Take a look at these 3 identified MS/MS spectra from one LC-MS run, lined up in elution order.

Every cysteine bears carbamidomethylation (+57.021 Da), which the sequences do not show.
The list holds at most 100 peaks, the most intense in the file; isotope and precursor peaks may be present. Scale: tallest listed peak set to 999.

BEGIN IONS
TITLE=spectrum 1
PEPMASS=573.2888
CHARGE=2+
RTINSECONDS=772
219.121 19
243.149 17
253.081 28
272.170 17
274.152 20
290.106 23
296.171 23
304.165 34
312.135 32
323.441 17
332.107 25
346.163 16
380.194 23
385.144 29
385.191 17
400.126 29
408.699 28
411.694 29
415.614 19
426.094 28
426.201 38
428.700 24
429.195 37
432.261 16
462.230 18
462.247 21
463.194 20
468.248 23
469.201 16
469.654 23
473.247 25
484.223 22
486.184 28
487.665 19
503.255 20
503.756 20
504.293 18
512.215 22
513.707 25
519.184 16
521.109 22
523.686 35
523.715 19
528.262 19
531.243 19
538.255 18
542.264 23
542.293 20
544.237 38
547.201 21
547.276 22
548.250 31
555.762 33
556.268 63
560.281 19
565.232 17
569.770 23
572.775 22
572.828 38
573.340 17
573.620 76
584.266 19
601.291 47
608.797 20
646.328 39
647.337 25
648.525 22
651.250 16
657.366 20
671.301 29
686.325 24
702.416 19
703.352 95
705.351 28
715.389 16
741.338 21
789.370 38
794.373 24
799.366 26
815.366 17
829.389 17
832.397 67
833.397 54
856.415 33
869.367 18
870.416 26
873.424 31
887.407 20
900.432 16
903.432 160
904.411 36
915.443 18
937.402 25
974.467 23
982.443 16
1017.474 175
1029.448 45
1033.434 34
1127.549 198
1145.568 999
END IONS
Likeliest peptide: KNAEGPSWTR, 99%
Chemical formula: C49H76N16O16
Calculated monoisotopic mass: 1144.5625 Da
Organism: Brucella abortus
Precursor neutral mass: 1144.563 Da
Peak assignments:
- y3 +WTR, 462.247
- y5 +PS, 646.328
- y6 +G, 703.352
- y7 +E, 832.397
- y8 +A, 903.432
- y9 +N, 1017.474
- b2 +KN, 243.149
- b8, 870.416
- y6-17, 686.325
- y7-17, 815.366
- b3-18, 296.171
- b4-17, 426.201
- prec, 1145.568
- y5 M+1, 647.337
- y7 M+1, 833.397

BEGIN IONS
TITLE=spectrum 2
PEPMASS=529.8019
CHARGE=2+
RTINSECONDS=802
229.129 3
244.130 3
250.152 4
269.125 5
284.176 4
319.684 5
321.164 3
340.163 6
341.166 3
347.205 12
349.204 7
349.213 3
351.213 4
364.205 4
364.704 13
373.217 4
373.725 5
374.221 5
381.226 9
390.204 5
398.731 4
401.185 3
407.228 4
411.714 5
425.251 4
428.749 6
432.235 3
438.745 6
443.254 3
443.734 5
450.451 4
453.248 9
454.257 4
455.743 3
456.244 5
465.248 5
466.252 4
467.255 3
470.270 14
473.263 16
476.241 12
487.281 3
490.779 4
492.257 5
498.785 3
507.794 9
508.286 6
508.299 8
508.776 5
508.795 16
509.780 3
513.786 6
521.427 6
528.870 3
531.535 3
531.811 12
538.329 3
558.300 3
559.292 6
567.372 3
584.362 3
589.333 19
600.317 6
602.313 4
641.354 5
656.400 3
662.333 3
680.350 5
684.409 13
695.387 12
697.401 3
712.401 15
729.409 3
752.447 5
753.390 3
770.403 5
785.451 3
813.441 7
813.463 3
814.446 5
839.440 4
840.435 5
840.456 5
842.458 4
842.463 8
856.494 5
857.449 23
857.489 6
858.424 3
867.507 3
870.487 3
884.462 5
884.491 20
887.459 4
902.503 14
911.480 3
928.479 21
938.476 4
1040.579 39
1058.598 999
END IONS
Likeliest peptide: LAERLETAR, 90%
Chemical formula: C44H79N15O15
Calculated monoisotopic mass: 1057.5880 Da
Organism: Brucella abortus
Precursor neutral mass: 1057.589 Da
Peak assignments:
- y3 +TAR, 347.205
- y4 +E, 476.241
- y5 +L, 589.333
- y6^2+ +R, 373.217
- y8^2+ +AE, 473.263
- b4, 470.270
- b6 +LE, 712.401
- b7 +T, 813.441
- b7^2+, 407.228
- b8 +A, 884.491
- y2-17, 229.129
- y6-17^2+, 364.704
- y7-17, 857.449
- y8-17, 928.479
- b4-17, 453.248
- b6-17, 695.387
- a6, 684.409
- a7, 785.451
- a8, 856.494
- prec, 1058.598
- b7 M+1, 814.446

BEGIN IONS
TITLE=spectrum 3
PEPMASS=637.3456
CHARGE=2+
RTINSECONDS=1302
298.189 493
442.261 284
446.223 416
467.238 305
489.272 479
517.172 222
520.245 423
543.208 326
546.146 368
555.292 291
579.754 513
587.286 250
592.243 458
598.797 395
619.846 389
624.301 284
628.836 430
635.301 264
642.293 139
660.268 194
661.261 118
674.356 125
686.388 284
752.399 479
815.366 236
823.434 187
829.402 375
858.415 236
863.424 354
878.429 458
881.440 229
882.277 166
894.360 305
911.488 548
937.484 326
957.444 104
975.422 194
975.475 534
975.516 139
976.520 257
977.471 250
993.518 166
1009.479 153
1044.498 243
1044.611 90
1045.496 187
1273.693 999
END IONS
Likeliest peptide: GKIPELM[Oxidation]GDVAK, 90%
Chemical formula: C55H96N14O18S
Calculated monoisotopic mass: 1272.6748 Da
Organism: Brucella abortus
Precursor neutral mass: 1272.677 Da
Peak assignments:
- y5, 489.272
- y8 +ELM[Oxidation], 878.429
- y9 +P, 975.475
- y9-64, 911.488
- b11-18^2+, 555.292
- prec-17^2+, 628.836

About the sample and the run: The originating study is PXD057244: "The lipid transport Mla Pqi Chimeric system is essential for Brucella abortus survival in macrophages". The sample was obtained from Brucella abortus. Conditions of this sample: material: cell lysate; extract: Strep-tag affinity pull-down of MpcA (MagStrep XT beads). Digestion: trypsin. The measurements were made on timsTOF Pro.